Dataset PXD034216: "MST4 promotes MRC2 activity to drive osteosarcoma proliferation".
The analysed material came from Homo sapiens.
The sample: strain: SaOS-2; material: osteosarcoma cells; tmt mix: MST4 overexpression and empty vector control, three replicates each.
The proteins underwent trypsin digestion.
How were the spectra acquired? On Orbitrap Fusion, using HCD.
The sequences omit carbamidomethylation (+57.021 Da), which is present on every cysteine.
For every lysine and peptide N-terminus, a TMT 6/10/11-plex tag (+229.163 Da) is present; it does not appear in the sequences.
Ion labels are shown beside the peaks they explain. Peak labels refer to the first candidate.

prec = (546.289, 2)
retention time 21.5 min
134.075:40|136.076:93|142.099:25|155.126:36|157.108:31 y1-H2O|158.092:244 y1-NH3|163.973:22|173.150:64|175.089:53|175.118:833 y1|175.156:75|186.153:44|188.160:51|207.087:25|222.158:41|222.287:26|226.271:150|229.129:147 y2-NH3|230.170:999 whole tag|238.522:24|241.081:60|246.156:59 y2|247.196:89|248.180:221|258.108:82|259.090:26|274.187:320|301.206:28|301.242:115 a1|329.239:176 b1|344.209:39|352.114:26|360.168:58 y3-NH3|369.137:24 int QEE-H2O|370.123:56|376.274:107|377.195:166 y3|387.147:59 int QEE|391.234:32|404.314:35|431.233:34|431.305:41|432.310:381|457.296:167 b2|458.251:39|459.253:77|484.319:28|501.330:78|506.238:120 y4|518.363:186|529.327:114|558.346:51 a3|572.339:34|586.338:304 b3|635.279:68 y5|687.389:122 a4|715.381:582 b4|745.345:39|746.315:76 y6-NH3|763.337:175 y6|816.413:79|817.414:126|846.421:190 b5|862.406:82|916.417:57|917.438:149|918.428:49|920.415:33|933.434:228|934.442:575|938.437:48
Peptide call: VQEEMAR
Reliability: firm
PTMs: only the fixed ones | Elemental formula: C42[13C]4H79N12[15N]O15S | Calculated mass: 1090.5644 Da | Matched intensity: 52% | Bond coverage: 6 of 6 | Species: Homo sapiens | Residues whose order the peaks leave open: none